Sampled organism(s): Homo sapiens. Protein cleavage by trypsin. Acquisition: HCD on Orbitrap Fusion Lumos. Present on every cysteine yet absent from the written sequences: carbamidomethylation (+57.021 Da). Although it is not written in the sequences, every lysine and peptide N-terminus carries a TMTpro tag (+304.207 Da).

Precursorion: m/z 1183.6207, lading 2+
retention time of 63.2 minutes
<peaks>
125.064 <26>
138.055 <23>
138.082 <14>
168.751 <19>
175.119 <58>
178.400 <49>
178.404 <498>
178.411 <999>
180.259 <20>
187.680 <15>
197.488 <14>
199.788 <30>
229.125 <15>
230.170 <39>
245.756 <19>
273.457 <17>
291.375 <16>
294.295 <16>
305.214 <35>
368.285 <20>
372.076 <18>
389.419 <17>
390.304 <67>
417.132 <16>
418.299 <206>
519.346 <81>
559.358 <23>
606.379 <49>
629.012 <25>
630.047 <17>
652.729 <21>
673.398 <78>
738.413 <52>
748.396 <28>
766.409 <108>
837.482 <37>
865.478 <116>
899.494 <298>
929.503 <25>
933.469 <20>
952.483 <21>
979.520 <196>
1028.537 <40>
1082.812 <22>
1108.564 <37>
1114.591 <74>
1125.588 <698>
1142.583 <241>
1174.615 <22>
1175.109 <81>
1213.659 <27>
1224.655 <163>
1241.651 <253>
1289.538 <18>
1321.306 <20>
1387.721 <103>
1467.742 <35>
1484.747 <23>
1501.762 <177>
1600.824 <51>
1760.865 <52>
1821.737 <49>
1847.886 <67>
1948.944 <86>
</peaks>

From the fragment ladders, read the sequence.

Given a precursor m/z of 1183.6207 and a charge of 2+, the neutral mass equals 2365.227 Da.

Beginning at water plus a proton (19.018), read the y ions from the C-terminus:
y1 175.119: +156.101 = R
y 559.358: +384.239 = residues left unassigned
y 673.398: +114.040 = N
y 899.494: +226.096 = a mass that would fit E + P
y 1028.537: +129.043 = E
y 1125.588: +97.051 = P
y 1224.655: +99.067 = V
y 1387.721: +163.066 = Y
y 1501.762: +114.041 = N
y 1600.824: +99.062 = V
y 1760.865: +160.041 = C(+57.02)
y 1847.886: +87.021 = S
y 1948.944: +101.058 = T
From: last y ion; to: whole peptide (MH+); difference: 417.29 = L/I with the terminal +304.21

Starting from a proton (1.007), the b series reads from the N-terminus:
b1 418.299: +417.292 = L/I with the terminal +304.21
b2 519.346: +101.047 = T
b3 606.379: +87.033 = S
b4 766.409: +160.030 = C(+57.02)
b5 865.478: +99.069 = V
b6 979.520: +114.042 = N
b7 1142.583: +163.063 = Y
b8 1241.651: +99.068 = V
b10 1467.742: +226.091 = a mass that would fit E + P

Sequence with mass gaps: LTSCVNYVPE<gap 226.096>N<gap 384.239>R. Each L may be isoleucine.

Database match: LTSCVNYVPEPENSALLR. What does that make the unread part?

226.096 Da is PE, whose residues add up to 226.095.
384.239 Da is SALL, whose residues add up to 384.237.
Its calculated mass is 2365.227 Da, and the precursor gives 2365.227.

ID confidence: 99%
Fragment matches: y1 (175.119), cleaved tag (305.214), a1 (390.304), b1 (418.299), b2 (519.346), y5 (559.358), b3 (606.379), y6 (673.398), a4 (738.413), b4-H2O (748.396), b4 (766.409), a5 (837.482), b5 (865.478), y8 (899.494), b6 (979.520), y9 (1028.537), y10-NH3 (1108.564), a7 (1114.591), y10 (1125.588), b7 (1142.583), precursor-H2O^2+ (1174.615), precursor-NH3^2+ (1175.109), a8 (1213.659), y11 (1224.655), b8 (1241.651), y12 (1387.721), b10 (1467.742), y13-NH3 (1484.747), y13 (1501.762), y14 (1600.824), y15 (1760.865), y16 (1847.886), y17 (1948.944)